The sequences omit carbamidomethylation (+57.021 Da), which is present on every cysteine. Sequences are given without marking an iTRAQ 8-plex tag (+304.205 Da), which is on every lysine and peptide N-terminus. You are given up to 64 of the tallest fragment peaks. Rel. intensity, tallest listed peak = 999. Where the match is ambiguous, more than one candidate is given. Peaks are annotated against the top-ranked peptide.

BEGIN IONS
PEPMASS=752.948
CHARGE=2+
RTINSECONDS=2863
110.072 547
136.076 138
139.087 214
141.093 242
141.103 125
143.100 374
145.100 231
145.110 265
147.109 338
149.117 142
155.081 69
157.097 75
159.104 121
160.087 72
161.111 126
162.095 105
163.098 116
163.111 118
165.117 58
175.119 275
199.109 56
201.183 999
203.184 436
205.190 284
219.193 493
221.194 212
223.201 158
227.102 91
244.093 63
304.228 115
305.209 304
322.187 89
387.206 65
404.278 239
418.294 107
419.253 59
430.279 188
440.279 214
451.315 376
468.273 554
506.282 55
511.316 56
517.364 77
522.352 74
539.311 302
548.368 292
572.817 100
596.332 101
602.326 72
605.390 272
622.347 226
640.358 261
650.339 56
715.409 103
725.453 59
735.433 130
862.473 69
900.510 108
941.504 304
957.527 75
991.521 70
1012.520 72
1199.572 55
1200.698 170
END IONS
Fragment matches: 451.315 -> y1 +K | 548.368 -> y2 +P | 468.273 -> b1 +Y | 539.311 -> b2 +A | 596.332 -> b3 +G | 957.527 -> b6 +LTF | 440.279 -> a1 | 511.316 -> a2 | 136.076 -> imm. Y | 305.209 -> whole tag
Sequence: YAGLTFPK (0.95)
Source protein: Mitogen-activated protein kinase 10 (MAPK10, P53779); Residues: 304-311; Organism: Homo sapiens; Neutral mass: 1503.881 Da; Residues the ladder does not order: L4-F6

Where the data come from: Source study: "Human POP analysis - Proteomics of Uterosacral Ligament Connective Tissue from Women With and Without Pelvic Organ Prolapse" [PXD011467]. Species sampled: Homo sapiens. The sample: material: uterosacral ligament connective tissue. Digest: trypsin. MS/MS acquired on Q Exactive.